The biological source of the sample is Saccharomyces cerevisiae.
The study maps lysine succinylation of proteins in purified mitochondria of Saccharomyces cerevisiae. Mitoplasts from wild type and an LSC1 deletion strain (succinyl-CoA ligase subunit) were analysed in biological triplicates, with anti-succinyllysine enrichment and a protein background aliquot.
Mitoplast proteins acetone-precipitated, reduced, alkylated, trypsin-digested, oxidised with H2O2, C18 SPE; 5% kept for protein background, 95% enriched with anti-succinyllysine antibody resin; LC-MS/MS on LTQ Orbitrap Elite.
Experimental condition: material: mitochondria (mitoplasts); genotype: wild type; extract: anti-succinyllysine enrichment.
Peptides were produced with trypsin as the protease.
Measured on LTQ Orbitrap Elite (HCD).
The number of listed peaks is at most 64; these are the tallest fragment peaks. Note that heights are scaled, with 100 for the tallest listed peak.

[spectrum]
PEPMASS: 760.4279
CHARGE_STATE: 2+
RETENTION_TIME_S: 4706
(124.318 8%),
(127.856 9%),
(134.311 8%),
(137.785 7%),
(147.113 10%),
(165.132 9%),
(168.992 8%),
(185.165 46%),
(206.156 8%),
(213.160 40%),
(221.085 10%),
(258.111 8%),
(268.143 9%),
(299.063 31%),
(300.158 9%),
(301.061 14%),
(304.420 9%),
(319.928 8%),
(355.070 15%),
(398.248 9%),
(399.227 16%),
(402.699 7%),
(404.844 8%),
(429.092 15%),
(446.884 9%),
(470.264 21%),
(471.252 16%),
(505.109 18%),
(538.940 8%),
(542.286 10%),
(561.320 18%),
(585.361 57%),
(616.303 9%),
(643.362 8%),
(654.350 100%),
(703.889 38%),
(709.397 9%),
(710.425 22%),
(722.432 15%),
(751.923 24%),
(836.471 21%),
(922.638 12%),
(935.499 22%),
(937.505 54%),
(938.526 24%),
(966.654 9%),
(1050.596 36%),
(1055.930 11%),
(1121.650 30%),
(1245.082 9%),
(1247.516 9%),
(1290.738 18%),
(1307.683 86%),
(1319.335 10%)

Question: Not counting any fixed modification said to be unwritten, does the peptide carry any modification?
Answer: Yes, the peptide carries succinylation on K11.

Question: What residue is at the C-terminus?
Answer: Lysine (K).

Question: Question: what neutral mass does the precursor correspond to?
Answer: Neutral mass: 1518.841 Da; formula: (m/z − 1.00728) × 2.

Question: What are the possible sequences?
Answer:
1) IVGEAITNHPK(+100.02)IK, 0.90
2) IVGEAITNHPKIK(+100.02), 0.05
Same sequence; the site is what is uncertain.

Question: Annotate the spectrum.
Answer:
- 147.113: y1
- 185.165: a2
- 213.160: b2
- 258.111: internal-GEA
- 399.227: b4
- 470.264: b5
- 561.320: y9(2+)
- 585.361: y4
- 654.350: y11(2+)
- 703.889: y12(2+)
- 722.432: y5
- 751.923: p-17(2+)
- 836.471: y6
- 935.499: b9
- 937.505: y7
- 1050.596: y8
- 1121.650: y9
- 1307.683: y11